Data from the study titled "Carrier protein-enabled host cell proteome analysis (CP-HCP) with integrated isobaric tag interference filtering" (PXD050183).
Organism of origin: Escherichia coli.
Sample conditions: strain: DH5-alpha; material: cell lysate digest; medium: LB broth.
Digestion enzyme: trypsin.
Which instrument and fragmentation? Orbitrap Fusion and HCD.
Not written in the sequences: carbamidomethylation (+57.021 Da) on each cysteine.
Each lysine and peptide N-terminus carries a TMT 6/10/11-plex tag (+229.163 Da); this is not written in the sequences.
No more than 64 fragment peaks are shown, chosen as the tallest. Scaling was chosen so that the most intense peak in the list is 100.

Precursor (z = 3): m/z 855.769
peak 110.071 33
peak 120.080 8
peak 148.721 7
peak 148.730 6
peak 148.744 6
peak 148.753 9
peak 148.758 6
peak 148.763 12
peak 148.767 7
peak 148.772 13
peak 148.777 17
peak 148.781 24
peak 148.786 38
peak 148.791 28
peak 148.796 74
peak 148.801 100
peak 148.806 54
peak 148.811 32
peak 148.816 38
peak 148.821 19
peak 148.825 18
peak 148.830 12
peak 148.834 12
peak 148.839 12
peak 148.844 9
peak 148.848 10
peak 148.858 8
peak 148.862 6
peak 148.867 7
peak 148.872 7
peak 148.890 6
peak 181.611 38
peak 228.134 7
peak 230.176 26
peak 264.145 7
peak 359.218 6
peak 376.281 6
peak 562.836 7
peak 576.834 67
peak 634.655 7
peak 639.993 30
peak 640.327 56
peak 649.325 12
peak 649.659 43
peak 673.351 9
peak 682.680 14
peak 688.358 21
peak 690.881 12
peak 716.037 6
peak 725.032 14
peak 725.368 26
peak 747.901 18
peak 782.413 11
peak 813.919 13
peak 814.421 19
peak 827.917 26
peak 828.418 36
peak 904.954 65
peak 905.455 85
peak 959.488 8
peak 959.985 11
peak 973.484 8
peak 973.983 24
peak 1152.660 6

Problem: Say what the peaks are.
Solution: 110.071 = immonium H, 120.080 = immonium F, 359.218 = b1, 576.834 = b5^2, 690.881 = b7^2, 747.901 = b8^2, 814.421 = y7, 827.917 = b9^2, 828.418 = b9^2 M+1, 904.954 = b11^2, 905.455 = b11^2 M+1, 973.484 = b12^2, 1152.660 = b5

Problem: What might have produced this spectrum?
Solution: EYCIKPMNCPGHVQIFN
Assignment confidence: very strong, 99%
Close rivals: -

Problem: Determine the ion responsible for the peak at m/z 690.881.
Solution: m/z 690.881 is b7^2: the first 7 residues (EYCIKPM), charge 2+.

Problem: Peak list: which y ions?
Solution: y7.

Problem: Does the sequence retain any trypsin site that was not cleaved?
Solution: None were missed.